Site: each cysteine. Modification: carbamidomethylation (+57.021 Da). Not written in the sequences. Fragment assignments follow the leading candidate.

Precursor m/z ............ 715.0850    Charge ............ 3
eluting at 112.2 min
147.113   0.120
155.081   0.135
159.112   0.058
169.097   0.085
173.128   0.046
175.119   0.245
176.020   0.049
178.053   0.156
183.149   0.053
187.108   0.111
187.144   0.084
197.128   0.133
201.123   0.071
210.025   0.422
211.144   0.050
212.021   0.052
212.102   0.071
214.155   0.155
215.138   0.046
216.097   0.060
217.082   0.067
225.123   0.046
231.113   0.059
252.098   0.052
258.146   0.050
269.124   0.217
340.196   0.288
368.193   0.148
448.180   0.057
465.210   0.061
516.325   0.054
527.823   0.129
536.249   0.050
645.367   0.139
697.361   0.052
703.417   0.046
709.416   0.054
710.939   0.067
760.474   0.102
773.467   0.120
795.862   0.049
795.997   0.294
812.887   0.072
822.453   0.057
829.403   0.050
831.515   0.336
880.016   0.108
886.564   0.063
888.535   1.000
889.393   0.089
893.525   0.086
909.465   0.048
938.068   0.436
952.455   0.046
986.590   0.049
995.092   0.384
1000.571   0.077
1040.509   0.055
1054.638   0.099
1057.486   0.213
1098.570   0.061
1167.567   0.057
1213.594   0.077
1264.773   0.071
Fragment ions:
| m/z | ion |
|---|---|
| 175.119 | y1 +R |
| 516.325 | y4 +NVK |
| 645.367 | y5 +E |
| 773.467 | y6 +K |
| 1054.638 | y9 +PAL |
| 527.823 | y9^2+ |
| 1264.773 | y11 +PL |
| 710.939 | y12^2+ +R |
| 760.474 | y13^2+ +V |
| 795.997 | y14^2+ +A |
| 831.515 | y15^2+ +A |
| 888.535 | y16^2+ +N |
| 938.068 | y17^2+ +V |
| 995.092 | y18^2+ +N |
| 155.081 | b2 +GP |
| 269.124 | b3 +N |
| 368.193 | b4 +V |
| 880.016 | y16-NH3^2+ |
| 252.098 | b3-NH3 |
| 465.210 | b5-NH3 |
| 536.249 | b6-NH3 |
| 340.196 | a4 |
| 709.416 | parent-NH3^3+ |
| 169.097 | int(PA) |
| 183.149 | int(PL-CO) |
| 211.144 | int(PL) |
| 212.102 | int(PN) |
| 258.146 | int(KE) |
Sequence: GPNVNAAVRPLPALKENVKR (confidence 99%)
Mods: none
Elemental formula: C94H163N31O26
Error: -2.5 ppm
Cleavages seen: 13 of 19
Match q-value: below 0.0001
Precursor neutral mass: 2142.233 Da
Stretches of unproven order: G1-P2, P10-L11, P12-L14, N17-K19

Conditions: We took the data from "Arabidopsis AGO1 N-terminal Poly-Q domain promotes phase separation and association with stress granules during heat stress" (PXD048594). The material is from Arabidopsis thaliana. Sample conditions: material: seedlings, GFP immunoprecipitate. Digestion protease: trypsin. The experiment used Q Exactive Plus as its mass spectrometer.